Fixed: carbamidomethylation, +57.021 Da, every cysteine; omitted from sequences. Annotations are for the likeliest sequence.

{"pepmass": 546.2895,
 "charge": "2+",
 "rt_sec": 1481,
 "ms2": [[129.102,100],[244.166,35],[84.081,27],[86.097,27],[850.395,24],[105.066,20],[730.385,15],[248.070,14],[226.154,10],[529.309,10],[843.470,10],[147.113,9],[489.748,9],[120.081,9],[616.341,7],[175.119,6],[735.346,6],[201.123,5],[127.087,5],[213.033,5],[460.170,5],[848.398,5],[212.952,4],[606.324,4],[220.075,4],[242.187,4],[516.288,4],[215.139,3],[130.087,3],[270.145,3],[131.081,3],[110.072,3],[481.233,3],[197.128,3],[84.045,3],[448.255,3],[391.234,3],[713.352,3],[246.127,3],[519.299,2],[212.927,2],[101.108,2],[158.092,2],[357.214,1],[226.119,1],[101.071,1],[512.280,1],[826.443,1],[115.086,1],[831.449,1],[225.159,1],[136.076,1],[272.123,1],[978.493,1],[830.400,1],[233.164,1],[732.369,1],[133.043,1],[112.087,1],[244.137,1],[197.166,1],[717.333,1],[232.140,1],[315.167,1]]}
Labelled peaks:
147.113,y1 +K
244.166,y2 +P
391.234,y3 +F
448.255,y4 +G
606.324,y6 +SA
850.395,y8 +DE
978.493,y9 +K
489.748,y9^2
242.187,b2 +LK
357.214,b3 +D
129.102,y1-H2O
130.087,y1-NH3
226.154,y2-H2O
481.233,y9-NH3^2
225.159,b2-NH3
830.400,b8-H2O
84.045,E-H2O immonium
84.081,K-NH3 immonium
86.097,L/I immonium
101.108,K immonium
120.081,F immonium
Candidate sequences:
1. LKDESAGFPK - very strong, 99%
PTMs: none
Precursor error: -1.3 ppm
Explained intensity: 62%
Bond coverage: 8 of 9
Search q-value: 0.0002
Source protein: TCTP domain-containing protein (DPMN_139283, A0A9D4G983)
Location: 78-87
Protein's organism: Dreissena polymorpha
Neutral mass: 1090.564 Da

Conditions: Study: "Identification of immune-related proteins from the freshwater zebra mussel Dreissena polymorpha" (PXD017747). This sample is of Dreissena polymorpha origin. For digestion, trypsin was used. The instrument in this experiment was Q Exactive HF.